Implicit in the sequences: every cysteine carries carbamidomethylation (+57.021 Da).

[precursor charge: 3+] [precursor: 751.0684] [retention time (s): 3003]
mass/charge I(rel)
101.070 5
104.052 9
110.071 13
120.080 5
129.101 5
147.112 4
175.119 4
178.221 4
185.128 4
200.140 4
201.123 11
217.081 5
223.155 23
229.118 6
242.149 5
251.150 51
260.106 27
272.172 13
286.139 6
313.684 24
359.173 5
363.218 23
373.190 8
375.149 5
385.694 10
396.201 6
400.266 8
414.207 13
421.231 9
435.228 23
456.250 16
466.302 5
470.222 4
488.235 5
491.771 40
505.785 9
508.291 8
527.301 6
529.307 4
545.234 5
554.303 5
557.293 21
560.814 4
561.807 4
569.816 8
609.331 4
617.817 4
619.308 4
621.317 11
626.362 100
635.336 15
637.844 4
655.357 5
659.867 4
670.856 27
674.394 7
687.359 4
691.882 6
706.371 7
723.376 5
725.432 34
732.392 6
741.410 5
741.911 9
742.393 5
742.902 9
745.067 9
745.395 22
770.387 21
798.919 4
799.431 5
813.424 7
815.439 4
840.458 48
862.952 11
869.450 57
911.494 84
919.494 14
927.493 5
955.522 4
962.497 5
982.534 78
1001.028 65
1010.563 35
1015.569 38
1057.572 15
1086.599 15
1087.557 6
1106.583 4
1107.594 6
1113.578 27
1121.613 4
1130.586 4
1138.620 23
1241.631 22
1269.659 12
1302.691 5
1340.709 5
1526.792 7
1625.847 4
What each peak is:
- y1 +R, 175.119
- y2 +P, 272.172
- y3 +K, 400.266
- y4 +E, 529.307
- y5 +P, 626.362
- y5^2+, 313.684
- y6 +V, 725.432
- y6^2+, 363.218
- y7 +D, 840.458
- y8 +A, 911.494
- y8^2+, 456.250
- y9 +V, 1010.563
- y9^2+, 505.785
- y10 +Q, 1138.620
- y10^2+, 569.816
- y11 +M, 1269.659
- y11^2+, 635.336
- y12^2+ +I, 691.882
- y13^2+ +V, 741.410
- y14^2+ +D, 798.919
- y15^2+ +Q, 862.952
- y16^2+ +L, 919.494
- y17^2+ +Y, 1001.028
- y18^2+ +L, 1057.572
- b2 +HL, 251.150
- b4 +YL, 527.301
- b5 +Q, 655.357
- b6 +D, 770.387
- b6^2+, 385.694
- b7 +V, 869.450
- b7^2+, 435.228
- b8 +I, 982.534
- b8^2+, 491.771
- b9 +M, 1113.578
- b9^2+, 557.293
- b10 +Q, 1241.631
- b10^2+, 621.317
- b11 +V, 1340.709
- b11^2+, 670.856
- b12^2+ +A, 706.371
- b14 +DV, 1625.847
- b14^2+, 813.424
- y5-17, 609.331
- y10-18^2+, 560.814
- b3-18, 396.201
- a2, 223.155
- precursor-18^3+, 745.067
- precursor-17^3+, 745.395
- internal-LQ, 242.149
- internal-MQ, 260.106
- internal-VAD, 286.139
- internal-MQV, 359.173
- internal-IMQ, 373.190
- immonium Q, 101.070
- immonium M, 104.052
- immonium H, 110.071
Match: HLYLQDVIMQVADVPEKPR [99%]
Mods: none
Share of listed intensity explained: 80%
Bond coverage: 18 of 18

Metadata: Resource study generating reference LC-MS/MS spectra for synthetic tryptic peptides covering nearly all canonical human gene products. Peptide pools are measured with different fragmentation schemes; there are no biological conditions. The fragmentation method was HCD. The sample consists of synthetic peptides.